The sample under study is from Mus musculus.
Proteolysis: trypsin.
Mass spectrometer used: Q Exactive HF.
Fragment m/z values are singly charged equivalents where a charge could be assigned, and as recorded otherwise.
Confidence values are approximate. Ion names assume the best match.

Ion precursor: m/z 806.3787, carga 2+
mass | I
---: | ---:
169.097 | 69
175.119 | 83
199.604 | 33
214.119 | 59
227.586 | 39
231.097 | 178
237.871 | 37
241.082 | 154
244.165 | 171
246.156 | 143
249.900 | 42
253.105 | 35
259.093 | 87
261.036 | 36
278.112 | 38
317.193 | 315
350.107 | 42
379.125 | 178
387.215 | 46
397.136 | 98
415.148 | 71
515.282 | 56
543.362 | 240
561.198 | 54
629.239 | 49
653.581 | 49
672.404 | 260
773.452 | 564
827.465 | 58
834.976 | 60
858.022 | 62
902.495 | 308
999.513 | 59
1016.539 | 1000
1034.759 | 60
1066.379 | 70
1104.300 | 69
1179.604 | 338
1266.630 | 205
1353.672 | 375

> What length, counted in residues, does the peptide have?
It has 14 residues.

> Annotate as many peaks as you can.
y1 +R 175.119; y2 +A 246.156; y3 +A 317.193; y5 +LL 543.362; y6 +E 672.404; y7 +T 773.452; y8 +E 902.495; y9 +N 1016.539; y10 +Y 1179.604; y11 +S 1266.630; y12 +S 1353.672; b2 +EE 259.093; y9-17 999.513; b2-18 241.082; b4-18 415.148; a2 231.097; int YN 278.112

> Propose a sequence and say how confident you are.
{"EESSYNETELLAAR": 0.99}

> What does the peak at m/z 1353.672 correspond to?
The identity of the m/z 1353.672 peak is y12: the last 12 residues (SSYNETELLAAR), charge 1+.

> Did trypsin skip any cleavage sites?
The peptide contains none.

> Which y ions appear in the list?
y1, y2, y3, y5, y6, y7, y8, y9, y10, y11 and y12.

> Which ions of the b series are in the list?
b2.